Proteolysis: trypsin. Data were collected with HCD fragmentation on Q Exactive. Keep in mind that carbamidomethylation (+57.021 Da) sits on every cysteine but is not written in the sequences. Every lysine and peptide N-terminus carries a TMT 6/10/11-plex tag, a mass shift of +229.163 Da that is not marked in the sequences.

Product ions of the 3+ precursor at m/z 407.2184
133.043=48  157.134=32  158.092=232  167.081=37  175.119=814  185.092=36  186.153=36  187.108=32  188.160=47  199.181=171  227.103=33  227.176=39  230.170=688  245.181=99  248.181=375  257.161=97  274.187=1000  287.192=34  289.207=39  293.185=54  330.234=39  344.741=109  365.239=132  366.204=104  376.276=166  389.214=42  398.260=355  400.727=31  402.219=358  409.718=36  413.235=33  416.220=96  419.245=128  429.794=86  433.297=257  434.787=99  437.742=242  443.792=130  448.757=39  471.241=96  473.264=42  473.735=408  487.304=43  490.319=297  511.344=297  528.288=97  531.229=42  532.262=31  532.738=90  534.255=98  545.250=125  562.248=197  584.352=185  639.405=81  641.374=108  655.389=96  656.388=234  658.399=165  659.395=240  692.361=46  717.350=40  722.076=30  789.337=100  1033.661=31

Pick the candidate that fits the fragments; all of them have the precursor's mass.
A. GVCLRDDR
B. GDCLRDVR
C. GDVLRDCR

B, which is GDCLRDVR. b and y ions matched in the spectrum: 2 for A, 10 for B and 4 for C.

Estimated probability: 99%
Annotation: imm. C(cam) 133.043 | y1-NH3+ 158.092 | y1+ 175.119 | intact tag 230.170 | y2-NH3+ 257.161 | y2+ 274.187 | b1+ 287.192 | y3+ 389.214 | b2+ 402.219 | y6++ 409.718 | b5++ 416.220 | b6++ 473.735 | y4-NH3+ 528.288 | a3+ 534.255 | int DCLR 545.250 | b3+ 562.248 | y5-NH3+ 641.374 | y5+ 658.399